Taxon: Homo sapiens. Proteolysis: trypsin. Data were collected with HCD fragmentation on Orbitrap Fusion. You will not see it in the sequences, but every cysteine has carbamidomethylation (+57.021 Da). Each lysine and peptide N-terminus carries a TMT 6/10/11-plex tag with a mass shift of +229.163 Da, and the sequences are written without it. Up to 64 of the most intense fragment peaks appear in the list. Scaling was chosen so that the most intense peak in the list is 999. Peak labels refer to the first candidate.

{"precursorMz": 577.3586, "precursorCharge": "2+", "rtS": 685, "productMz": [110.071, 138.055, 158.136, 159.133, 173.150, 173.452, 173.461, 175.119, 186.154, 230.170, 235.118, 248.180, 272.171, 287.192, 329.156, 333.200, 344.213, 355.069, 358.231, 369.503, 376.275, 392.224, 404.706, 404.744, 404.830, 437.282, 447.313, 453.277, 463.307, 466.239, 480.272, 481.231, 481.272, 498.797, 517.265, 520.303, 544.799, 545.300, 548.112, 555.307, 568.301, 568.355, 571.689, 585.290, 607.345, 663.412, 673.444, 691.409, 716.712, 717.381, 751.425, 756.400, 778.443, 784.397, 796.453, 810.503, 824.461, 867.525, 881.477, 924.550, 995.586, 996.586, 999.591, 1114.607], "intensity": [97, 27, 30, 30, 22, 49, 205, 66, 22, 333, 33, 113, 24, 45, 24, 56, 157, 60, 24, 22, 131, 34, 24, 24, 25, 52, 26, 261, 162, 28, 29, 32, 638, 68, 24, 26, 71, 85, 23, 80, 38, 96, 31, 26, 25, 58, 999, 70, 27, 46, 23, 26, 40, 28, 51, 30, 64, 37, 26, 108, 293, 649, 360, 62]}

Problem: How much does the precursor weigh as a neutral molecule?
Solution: By the relation M = (m/z − 1.00728) × 2, M is 1152.703 Da.

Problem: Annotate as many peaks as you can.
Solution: immonium H 110.071 | whole tag 230.170 | internal HP 235.118 | b1 287.192 | b2 344.213 | y1 376.275 | a3 453.277 | y2 463.307 | b3 481.272 | parent-H2O++ 568.355 | a5 663.412 | y4 673.444 | b5 691.409 | b6 778.443 | y5 810.503 | y6 867.525

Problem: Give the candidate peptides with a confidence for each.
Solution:
1. GGHPLSK (confidence 0.95)

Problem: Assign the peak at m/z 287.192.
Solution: m/z 287.192: b1, the first residue (G), charge 1+.

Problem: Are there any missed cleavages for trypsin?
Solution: No missed sites.